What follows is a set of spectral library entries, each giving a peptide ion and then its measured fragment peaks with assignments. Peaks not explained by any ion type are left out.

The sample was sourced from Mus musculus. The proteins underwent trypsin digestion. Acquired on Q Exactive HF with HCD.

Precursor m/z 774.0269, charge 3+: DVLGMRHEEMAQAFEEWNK
101.071 10 immonium Q
120.081 33 immonium F
129.102 100 y1-H2O
130.086 16 y1-NH3
147.113 28 y1
159.092 10 immonium W
187.108 46 a2
215.103 21 b2
261.156 17 y2
447.243 10 y3
534.249 40 b9++
599.767 14 b10++
635.291 16 b11++
699.313 18 b12++
852.386 14 y6
923.423 20 y7
996.938 12 y16++
1053.484 13 y17++
1122.537 10 y9
Probability: 90%

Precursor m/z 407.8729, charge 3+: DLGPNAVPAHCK
110.072 51 immonium H
129.102 26 y1-H2O
130.087 18 y1-NH3
147.113 24 y1
201.124 100 a2
229.119 12 b2
269.126 11 int. GPN
278.139 13 y5++
283.141 13 int. PNA
306.156 17 int. PAH
340.162 13 int. GPNA
387.180 27 y3
458.216 13 y4
497.238 8 b5
550.264 6 b6-H2O
551.248 6 b6-NH3
555.271 96 y5
568.272 16 b6
654.337 11 y6
725.379 8 y7
839.421 7 y8
Probability: 99%

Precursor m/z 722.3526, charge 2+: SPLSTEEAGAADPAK
102.055 5 immonium E
129.102 24 y1-H2O
130.087 15 y1-NH3
147.113 37 y1
157.097 50 a2
169.097 8 int. PA
183.150 13 int. PL-CO
185.092 69 b2
201.124 5 y2-NH3
211.145 10 int. PL
218.150 6 y2
280.166 22 b3-H2O
298.176 39 b3
315.203 100 y3
367.200 9 b4-H2O
385.210 21 b4
430.230 15 y4
468.244 12 b5-H2O
501.268 9 y5
572.305 9 y6
629.326 30 y7
678.836 17 y14++
700.363 31 y8
744.342 8 b7
811.388 6 y9-H2O
815.386 8 b8
829.404 35 y9
958.448 34 y10
1059.495 50 y11
1128.528 7 y12-H2O
1129.531 9 y12-H2O isotope
1146.528 93 y12
1259.608 20 y13
Probability: 99%

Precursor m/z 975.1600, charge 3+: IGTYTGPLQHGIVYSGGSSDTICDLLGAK
129.102 54 y1-H2O
136.076 88 immonium Y
147.113 100 y1
171.113 35 b2
272.160 45 b3
275.171 34 y3
417.215 32 b4-H2O
563.287 28 b11++
660.359 30 b13-H2O++
719.375 39 y7
832.455 37 y8
933.505 42 y9
1048.532 29 y10
1135.577 44 y11
1194.608 50 y24++
1222.592 36 y12
1238.640 27 b12
1245.129 40 y25++
1279.610 36 y13
1336.638 46 y14
1423.673 51 y15
1586.716 32 y16
Probability: 90%